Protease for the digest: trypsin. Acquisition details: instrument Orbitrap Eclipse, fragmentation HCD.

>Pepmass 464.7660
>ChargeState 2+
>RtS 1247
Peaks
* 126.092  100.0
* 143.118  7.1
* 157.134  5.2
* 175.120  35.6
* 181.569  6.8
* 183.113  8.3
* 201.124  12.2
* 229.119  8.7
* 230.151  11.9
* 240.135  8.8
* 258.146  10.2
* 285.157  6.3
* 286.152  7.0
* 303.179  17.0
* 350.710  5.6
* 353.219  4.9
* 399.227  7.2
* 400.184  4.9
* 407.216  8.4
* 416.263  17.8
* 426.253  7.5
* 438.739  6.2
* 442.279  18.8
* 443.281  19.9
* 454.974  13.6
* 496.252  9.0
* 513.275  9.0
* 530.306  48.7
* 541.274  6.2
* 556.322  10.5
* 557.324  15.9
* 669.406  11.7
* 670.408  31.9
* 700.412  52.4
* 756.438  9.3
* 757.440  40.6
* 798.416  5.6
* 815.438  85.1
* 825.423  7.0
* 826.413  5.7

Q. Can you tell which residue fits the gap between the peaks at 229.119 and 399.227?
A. The residue matching the gap of 170.108 is lysine (K) with acetylation, residue mass 170.106.

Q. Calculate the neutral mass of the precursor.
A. Mass (neutral) 927.517 Da, computed as (m/z − 1.00728) × 2.

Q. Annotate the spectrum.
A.
y1+	175.120
y2+	303.179
y3+	416.263
y4+	530.306
y5+	700.412
y5++	350.710
y6+	815.438
b2+	229.119
b3+	399.227
y2-NH3+	286.152
y6-NH3+	798.416
a2+	201.124
int(K[+42.0106]N)	285.157
int(DK[+42.0106]N)	400.184
immonium K(ac)-NH3	126.092
immonium K(ac)	143.118

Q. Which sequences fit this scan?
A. LDK[+42.0106]NIQR, 99%

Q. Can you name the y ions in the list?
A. y1, y2, y3, y4, y5 and y6.

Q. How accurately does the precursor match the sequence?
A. The expected m/z is 464.7642, making the error +3.9 ppm.